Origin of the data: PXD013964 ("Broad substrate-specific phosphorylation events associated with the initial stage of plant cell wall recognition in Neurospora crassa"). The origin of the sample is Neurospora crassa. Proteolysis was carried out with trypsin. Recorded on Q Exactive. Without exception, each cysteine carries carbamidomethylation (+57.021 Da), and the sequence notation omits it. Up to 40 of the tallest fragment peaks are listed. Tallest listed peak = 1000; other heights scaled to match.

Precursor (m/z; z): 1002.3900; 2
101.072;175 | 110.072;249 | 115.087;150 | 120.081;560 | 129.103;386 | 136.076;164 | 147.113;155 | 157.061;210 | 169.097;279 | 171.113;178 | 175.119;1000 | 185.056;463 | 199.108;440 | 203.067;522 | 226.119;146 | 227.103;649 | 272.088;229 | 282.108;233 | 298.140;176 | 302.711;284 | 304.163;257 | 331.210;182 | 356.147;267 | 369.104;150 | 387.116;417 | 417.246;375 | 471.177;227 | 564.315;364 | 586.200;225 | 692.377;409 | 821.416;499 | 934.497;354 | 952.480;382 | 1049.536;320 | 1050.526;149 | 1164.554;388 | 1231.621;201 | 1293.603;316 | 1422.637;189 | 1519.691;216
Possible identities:
#1 SDS(+79.97)DPEEDDIEQFLER, probability 0.90
#2 S(+79.97)DSDPEEDDIEQFLER, probability 0.05
Calculated mass: 2002.7681 Da
Mass error: -1.3 ppm
Bond coverage: 13 of 15
Protein match: RING-type E3 ubiquitin transferase (NCU05314, Q7S8M0)
Precursor neutral mass: 2002.765 Da
Order not fixed by the main ion series: S1-D2, S3-D4
What each peak is, taking the likeliest candidate: 175.119 y1; 304.163 y2; 417.246 y3; 564.315 y4; 692.377 y5; 821.416 y6; 934.497 y7; 1049.536 y8; 1164.554 y9; 1293.603 y10; 1422.637 y11; 1519.691 y12; 203.067 b2; 185.056 b2-18; 272.088 b3-98; 387.116 b4-98; 199.108 internal-PE-28; 227.103 internal-PE; 356.147 internal-PEE; 586.200 internal-PEEDD; 101.072 Imm-Q; 120.081 Imm-F